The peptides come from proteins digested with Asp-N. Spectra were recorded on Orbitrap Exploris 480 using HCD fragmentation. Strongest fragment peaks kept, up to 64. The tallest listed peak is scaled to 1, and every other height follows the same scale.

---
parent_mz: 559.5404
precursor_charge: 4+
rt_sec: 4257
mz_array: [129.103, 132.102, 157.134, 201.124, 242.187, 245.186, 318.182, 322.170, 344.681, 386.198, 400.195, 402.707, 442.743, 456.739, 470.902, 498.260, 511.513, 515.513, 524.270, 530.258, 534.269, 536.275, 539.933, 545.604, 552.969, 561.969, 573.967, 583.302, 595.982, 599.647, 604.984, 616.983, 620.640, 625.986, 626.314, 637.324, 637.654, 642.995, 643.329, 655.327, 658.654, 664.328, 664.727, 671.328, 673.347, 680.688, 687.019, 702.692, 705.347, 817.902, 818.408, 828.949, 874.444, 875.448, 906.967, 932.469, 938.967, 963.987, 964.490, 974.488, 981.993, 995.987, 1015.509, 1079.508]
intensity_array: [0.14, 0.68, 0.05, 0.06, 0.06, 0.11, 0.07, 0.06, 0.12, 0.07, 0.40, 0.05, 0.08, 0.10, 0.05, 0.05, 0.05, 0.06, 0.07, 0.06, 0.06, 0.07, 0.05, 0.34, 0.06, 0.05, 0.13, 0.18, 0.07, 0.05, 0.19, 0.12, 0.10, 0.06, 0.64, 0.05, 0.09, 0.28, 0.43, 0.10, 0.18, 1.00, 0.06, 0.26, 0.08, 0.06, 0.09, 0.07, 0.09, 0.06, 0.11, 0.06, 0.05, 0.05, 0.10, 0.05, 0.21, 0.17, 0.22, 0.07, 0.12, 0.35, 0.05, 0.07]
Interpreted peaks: y1+ +L 132.102, y2+ +L 245.186, b4+ 534.269, b5+ +H 671.328, b6++ +Q 400.195, b7++ +L 456.739, b8++ +M(ox) 530.258, b11++ +GHR 705.347, b13++ +PQ 817.902, b13+++ 545.604, b14++ +L 874.444, b14+++ 583.302, b15++ +E 938.967, b15+++ 626.314, b16++ +N 995.987, b16+++ 664.328, a5+ 643.329, b13++ iso1 818.408
Candidate peptides:
  DRVYHQLM(ox)GHRPQLENLL	0.99
Mods: oxidation on M8; Elemental formula: C97H155N31O28S; Calculated monoisotopic mass: 2234.1379 Da; Precursor mass error: -2.4 ppm; Explained intensity: 56%; Bond coverage: 11 of 17; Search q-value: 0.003; Neutral mass: 2234.132 Da